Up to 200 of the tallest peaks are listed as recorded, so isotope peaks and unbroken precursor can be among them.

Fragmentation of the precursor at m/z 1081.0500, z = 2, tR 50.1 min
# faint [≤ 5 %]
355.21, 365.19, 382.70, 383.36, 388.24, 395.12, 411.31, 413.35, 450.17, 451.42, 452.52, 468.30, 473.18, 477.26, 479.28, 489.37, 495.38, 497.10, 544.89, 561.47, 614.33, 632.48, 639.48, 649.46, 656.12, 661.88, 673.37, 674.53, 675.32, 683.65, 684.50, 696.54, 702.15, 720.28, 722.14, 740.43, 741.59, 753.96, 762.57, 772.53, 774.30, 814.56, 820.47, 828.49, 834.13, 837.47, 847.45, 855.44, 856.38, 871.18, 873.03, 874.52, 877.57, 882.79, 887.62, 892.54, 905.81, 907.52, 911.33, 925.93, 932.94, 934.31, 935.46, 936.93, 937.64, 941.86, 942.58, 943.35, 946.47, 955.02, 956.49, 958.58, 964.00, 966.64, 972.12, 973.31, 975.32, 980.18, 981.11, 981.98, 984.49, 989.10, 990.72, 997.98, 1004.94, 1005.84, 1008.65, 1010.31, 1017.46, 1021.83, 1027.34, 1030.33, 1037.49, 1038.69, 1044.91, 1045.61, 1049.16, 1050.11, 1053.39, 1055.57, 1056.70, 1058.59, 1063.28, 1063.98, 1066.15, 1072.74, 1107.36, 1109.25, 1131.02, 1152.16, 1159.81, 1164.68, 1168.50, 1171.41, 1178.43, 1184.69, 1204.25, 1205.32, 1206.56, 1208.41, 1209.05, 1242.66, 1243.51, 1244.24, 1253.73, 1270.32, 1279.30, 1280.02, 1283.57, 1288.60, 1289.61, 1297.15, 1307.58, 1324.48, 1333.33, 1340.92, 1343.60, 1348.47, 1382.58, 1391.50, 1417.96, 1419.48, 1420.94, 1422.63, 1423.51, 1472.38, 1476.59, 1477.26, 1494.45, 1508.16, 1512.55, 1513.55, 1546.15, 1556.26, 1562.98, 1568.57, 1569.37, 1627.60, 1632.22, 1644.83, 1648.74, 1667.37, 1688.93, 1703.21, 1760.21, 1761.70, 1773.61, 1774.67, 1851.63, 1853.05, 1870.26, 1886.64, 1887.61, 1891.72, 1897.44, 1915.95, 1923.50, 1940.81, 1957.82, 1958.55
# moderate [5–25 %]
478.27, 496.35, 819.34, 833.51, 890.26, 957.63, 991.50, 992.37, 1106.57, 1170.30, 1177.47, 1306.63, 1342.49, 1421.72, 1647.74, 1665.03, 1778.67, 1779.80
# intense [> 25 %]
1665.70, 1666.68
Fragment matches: y6+ = 649.46 | y8+ = 819.34 | y9+ = 934.31 | y10+ = 991.50 | y11+ = 1106.57 | y12+ = 1177.47 | y13+ = 1306.63 | y14+ = 1421.72 | y16+ = 1665.70 | y16++ = 833.51 | y17+ = 1778.67 | y17++ = 890.26 | y18++ = 946.47 | y19++ = 981.98 | b4+ = 383.36 | b8+ = 855.44 | b10+ = 1055.57 | b13+ = 1342.49 | y13-NH3+ = 1289.61 | y16-H2O+ = 1647.74 | b5-H2O+ = 478.27 | a5+ = 468.30 | b5-H2O+ isotope = 479.28 | y8+ isotope = 820.47 | b8+ isotope = 856.38 | y9+ isotope = 935.46 | y10+ isotope = 992.37 | b10+ isotope = 1056.70 | y12+ isotope = 1178.43 | y13+ isotope = 1307.58 | b13+ isotope = 1343.60 | y14+ isotope = 1422.63 | y16+ isotope = 1666.68 | y17+ isotope = 1779.80
Top candidate: TPAILPFDEADGDGLNFLAGK
ID confidence: confident
Could also be: none
Theoretical neutral mass: 2160.0739 Da
Error: +5.3 ppm
Intensity explained: 60%
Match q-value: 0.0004

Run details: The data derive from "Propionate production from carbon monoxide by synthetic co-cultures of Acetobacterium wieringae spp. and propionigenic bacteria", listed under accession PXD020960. The study covers Acetobacterium wieringae and Anaerotignum neopropionicum DSM 3847. Sample details: strain: Acetobacterium wieringae strain JM + Anaerotignum neopropionicum DSM 3847; material: cell pellet; treatment: carbon monoxide with 20 mM acetate; medium: basal medium with 1 mM formate, 0.1 g/L yeast extract, 20 mM acetate, CO/N2/CO2 (50:30:20) headspace; time: day 15; extract: SDS lysate, in-gel trypsin digest; fraction: gel slice 1. Proteolytic enzyme: trypsin. Spectra were acquired by CID fragmentation; the instrument was LTQ Orbitrap. Fragment tolerance: 0.5 m/z.